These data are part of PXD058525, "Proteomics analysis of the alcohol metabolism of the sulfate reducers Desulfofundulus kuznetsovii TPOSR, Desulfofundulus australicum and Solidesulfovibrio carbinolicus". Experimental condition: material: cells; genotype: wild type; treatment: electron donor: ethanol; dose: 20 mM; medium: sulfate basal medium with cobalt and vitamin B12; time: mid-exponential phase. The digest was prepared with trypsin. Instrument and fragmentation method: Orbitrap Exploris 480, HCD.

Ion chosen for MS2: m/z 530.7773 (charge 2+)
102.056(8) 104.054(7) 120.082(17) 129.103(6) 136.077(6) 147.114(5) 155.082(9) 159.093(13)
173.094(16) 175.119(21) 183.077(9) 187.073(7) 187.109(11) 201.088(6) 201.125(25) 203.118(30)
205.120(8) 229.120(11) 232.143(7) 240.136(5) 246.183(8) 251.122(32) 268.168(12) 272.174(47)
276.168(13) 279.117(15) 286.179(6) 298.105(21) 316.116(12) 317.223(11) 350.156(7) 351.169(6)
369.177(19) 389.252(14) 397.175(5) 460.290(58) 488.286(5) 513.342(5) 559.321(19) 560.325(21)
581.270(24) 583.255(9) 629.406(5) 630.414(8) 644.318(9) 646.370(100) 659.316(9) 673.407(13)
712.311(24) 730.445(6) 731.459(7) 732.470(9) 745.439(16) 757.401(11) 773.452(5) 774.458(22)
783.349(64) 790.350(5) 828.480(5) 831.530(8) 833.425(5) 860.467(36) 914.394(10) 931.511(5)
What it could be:
1. EADVWAITR, 99%
PTMs: none
Monoisotopic mass: 1059.5349 Da
Backbone bonds with an ion: 8 of 8
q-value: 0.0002
Protein: Adenylyltransferase (C3Y92_19855, A0A4P6HT71)
Protein positions: 199-207
Peak identities: 102.056 -> a1, 159.093 -> W immonium, 173.094 -> a2, 175.119 -> y1, 183.077 -> b2-H2O, 201.088 -> b2, 268.168 -> int(AIT-H2O), 276.168 -> y2, 286.179 -> int(AIT), 298.105 -> b3-H2O, 316.116 -> b3, 389.252 -> y3, 397.175 -> b4-H2O, 460.290 -> y4, 583.255 -> b5-H2O, 646.370 -> y5, 745.439 -> y6, 860.467 -> y7, 931.511 -> y8
Looks chimeric with: FMAMGSFDR (2+), giving 279.117 -> b2, 350.156 -> b3, 581.270 -> y5, 712.311 -> y6, 783.349 -> y7, 914.394 -> y8